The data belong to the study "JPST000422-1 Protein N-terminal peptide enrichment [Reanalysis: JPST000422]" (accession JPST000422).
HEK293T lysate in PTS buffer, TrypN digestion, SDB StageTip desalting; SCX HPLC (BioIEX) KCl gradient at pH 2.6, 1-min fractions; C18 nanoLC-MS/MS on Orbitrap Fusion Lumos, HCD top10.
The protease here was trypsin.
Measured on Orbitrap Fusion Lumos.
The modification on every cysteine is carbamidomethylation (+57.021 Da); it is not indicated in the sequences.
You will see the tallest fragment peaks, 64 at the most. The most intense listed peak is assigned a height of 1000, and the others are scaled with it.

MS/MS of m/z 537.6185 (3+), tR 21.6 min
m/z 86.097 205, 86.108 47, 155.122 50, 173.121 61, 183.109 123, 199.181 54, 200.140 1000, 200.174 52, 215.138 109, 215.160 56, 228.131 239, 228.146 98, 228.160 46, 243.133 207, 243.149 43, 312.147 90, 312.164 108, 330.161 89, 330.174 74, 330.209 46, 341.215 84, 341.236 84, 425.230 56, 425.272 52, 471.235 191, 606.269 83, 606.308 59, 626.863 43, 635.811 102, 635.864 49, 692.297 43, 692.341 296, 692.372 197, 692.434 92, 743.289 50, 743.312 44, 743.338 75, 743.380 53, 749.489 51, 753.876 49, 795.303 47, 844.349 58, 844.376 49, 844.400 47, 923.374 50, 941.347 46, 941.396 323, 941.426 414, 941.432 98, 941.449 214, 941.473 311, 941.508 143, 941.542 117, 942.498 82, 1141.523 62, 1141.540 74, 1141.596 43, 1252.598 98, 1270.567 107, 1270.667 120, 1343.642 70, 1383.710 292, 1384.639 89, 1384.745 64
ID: NLLESIPTHSDQEK
Match probability: 99%
Next best: none close
Modifications: none; Calculated mass: 1609.7948 Da; Error: +24.1 ppm; Backbone bonds with an ion: 7 of 13; Observed mass: 1609.834 Da; Residues whose order the peaks leave open: N1-L2, S5-I6, S10-K14
Peak annotations:
| m/z | ion |
|---|---|
| 86.097 | Imm-L/I |
| 200.140 | a2 |
| 228.131 | b2 |
| 330.161 | internal-LES |
| 341.215 | b3 |
| 471.235 | y8++ |
| 606.269 | y5 |
| 635.811 | y11++ |
| 692.341 | y12++ |
| 743.338 | y6 |
| 844.376 | y7 |
| 941.432 | y8 |
| 1141.540 | y10 |
| 1252.598 | y11-H2O |
| 1270.567 | y11 |
| 1383.710 | y12 |